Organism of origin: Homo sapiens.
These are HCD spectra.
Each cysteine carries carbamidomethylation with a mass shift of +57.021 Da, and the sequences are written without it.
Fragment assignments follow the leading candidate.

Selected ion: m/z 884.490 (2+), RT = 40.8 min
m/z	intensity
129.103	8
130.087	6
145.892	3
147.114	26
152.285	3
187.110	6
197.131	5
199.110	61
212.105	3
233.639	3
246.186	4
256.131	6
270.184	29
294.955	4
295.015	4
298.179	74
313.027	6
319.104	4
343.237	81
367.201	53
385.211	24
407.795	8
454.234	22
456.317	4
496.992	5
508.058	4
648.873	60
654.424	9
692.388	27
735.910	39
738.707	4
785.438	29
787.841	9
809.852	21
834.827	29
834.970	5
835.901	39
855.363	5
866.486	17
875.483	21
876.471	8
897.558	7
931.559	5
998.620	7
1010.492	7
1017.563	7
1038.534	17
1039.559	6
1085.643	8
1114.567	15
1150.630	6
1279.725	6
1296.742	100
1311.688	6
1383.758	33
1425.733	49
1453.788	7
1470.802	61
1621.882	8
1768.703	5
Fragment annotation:
- 147.114: y1 +K
- 246.186: y2 +V
- 343.237: y3 +P
- 456.317: y4 +L
- 654.424: y6 +PT
- 897.558: y8 +SR
- 998.620: y9 +T
- 1085.643: y10 +S
- 1296.742: y12 +PN
- 648.873: y12^2
- 1383.758: y13 +S
- 692.388: y13^2
- 1470.802: y14 +S
- 735.910: y14^2
- 785.438: y15^2 +V
- 834.970: y16^2 +V
- 199.110: b2 +[+42.0106]-GV
- 298.179: b3 +V
- 385.211: b4 +S
- 1114.567: b11
- 1425.733: b14 +PTL
- 1621.882: b16 +PV
- 129.103: y1-H2O
- 130.087: y1-NH3
- 1279.725: y12-NH3
- 1453.788: y14-NH3
- 367.201: b4-H2O
- 454.234: b5-H2O
- 270.184: a3
- 875.483: parent-H2O^2
- 187.110: VS internal
- 197.131: PV internal
- 212.105: PN internal
Match: [+42.0106]-GVVSSPNSTSRPTLPVK (firm)
Chemical formula: C76H130N22O26 | Calculated monoisotopic mass: 1766.9527 Da | Explained intensity: 79% | Measured neutral mass: 1766.965 Da | Order taken from the database: P6-N7, S10-R11, P12-T13